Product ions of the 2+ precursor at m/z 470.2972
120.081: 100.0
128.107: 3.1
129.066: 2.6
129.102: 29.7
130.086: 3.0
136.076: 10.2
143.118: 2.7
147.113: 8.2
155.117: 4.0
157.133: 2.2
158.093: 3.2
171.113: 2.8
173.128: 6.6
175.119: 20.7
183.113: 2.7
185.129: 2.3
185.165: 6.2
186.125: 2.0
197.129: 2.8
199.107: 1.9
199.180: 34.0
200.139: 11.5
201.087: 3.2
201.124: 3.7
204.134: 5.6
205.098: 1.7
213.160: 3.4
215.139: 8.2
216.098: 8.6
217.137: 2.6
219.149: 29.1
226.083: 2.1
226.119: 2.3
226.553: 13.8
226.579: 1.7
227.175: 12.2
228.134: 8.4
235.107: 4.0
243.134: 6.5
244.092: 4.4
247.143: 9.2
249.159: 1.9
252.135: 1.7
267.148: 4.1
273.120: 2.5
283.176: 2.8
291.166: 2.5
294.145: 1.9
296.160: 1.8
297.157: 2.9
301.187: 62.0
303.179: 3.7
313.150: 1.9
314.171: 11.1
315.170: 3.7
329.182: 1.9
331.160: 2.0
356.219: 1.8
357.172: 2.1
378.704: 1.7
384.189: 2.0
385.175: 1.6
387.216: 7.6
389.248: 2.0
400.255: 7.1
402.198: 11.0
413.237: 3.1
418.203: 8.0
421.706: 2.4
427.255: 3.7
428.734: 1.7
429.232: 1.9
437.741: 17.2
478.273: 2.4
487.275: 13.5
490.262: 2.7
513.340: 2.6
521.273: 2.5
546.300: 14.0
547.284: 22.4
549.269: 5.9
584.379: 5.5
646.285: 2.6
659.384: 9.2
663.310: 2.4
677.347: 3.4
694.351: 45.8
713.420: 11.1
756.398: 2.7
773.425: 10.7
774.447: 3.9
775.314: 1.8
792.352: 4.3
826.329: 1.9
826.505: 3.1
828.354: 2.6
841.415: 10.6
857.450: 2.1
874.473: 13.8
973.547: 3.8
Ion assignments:
147.113,y(1)
204.134,y(2)
301.187,y(3)
400.255,y(4)
513.340,y(5)
584.379,y(6)
713.420,y(7)
826.505,y(8)
227.175,b(2)
356.219,b(3)
427.255,b(4)
129.102,y(1)-H2O
130.086,y(1)-NH3
186.125,y(2)-H2O
283.176,y(3)-H2O
199.180,a(2)
296.160,internal LEA-H2O
314.171,internal LEA
413.237,internal EALV
Top hit: ILEALVPGK (99%)
Formula: C44H78N10O12
Theoretical neutral mass: 938.5801 Da
Error: -0.2 ppm
Explained intensity: 27%
Cleavages seen: 8 of 8
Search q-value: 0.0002
Measured neutral mass: 938.580 Da
Order taken from the database: none
Likely also present: VFFGSIDR/2 at m/z 470.75, with y(1) 175.119, b(2) 247.143, y(4) 490.262, y(5) 547.284, y(6) 694.351, y(7) 841.415

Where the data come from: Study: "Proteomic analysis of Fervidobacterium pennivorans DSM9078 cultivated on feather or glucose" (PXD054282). Origin (species): Fervidobacterium pennivorans DSM 9078. Recorded for this sample: strain: DSM 9078; genome: CP003260. Cleavage enzyme: trypsin. The instrument was Orbitrap Exploris 480.